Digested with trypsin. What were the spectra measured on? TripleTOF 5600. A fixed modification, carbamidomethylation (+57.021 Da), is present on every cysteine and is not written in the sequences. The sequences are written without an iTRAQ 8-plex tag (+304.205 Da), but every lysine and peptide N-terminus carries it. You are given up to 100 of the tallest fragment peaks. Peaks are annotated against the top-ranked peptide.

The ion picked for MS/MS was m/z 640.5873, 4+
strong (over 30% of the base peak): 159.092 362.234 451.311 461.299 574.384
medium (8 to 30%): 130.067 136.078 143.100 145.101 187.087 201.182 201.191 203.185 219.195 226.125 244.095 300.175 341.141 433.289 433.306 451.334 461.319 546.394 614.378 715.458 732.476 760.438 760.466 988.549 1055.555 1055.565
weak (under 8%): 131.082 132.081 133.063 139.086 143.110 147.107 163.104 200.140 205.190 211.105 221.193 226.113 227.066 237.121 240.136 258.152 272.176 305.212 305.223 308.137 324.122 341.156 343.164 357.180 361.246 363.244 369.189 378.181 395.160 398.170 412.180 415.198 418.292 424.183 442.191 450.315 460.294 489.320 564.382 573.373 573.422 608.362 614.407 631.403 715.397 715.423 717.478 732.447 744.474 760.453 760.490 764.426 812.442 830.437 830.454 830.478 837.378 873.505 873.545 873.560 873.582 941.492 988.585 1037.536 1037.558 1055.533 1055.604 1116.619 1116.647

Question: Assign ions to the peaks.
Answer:
* 136.078 = Imm-Y
* 159.092 = Imm-W
* 305.212 = whole tag
* 341.141 = int. PQD
* 362.234 = b1
* 415.198 = int. WLD
* 433.306 = a2
* 442.191 = int. PQDT
* 451.311 = y1
* 461.299 = b2
* 546.394 = a3
* 574.384 = b3
* 614.378 = y2
* 715.423 = y3
* 760.466 = b4
* 812.442 = y4-18
* 830.454 = y4
* 873.545 = b5
* 941.492 = y5-17
* 988.585 = b6
* 1037.558 = y6-18
* 1055.565 = y6
* 1116.647 = b7

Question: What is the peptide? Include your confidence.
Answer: GVIWLDQVSAMPQDTYK
Reliability: 99%
Alternatives: none

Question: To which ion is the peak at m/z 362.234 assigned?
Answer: It is b1 at m/z 362.234: the first residue (G), charge 1+.

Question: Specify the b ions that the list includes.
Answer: b1, b2, b3, b4, b5, b6 and b7.

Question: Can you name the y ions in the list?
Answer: y1, y2, y3, y4 and y6.